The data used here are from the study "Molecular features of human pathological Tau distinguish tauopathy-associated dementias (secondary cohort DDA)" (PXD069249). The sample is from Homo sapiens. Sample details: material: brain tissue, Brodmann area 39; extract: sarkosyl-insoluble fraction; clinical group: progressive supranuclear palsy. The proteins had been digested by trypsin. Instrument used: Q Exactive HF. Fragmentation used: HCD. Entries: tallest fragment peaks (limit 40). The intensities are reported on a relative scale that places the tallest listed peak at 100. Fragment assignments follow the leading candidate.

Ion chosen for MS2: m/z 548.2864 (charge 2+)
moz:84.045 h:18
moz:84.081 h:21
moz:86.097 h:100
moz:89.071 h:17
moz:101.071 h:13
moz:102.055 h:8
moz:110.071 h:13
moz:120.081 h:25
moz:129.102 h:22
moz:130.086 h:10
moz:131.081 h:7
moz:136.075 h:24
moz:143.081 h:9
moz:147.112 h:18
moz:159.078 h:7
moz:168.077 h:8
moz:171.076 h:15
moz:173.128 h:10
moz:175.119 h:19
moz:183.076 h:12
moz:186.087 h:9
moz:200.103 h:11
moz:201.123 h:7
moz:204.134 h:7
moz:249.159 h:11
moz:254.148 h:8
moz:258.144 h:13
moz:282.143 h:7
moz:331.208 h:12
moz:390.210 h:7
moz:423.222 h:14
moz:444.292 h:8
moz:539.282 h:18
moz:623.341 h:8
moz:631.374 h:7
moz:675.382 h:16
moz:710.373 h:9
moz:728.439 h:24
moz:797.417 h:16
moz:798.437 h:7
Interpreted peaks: 86.097 is imm L/I, 120.081 is imm F, 129.102 is y1-H2O+, 84.081 is imm K-NH3, 147.112 is y1+, 539.282 is precursor-H2O++, 84.045 is imm Q-NH3, 423.222 is y3+, 258.144 is y2-H2O+, 101.071 is a1+, 173.128 is LS-CO internal, 130.086 is y1-NH3+, 710.373 is y6+, 186.087 is b2+, 168.077 is b2-H2O+, 623.341 is y5+, 201.123 is LS internal, 282.143 is b3-NH3+
Best match: QGLSSSIFT(+27.99)K (prob. 85%)
Modifications: formylation on T9
Formula: C48H78N12O17
Mass error: -2.3 ppm
Matched intensity: 56%
Bond coverage: 5 of 9
From protein: Alpha-aminoadipic semialdehyde dehydrogenase (ALDH7A1, P49419)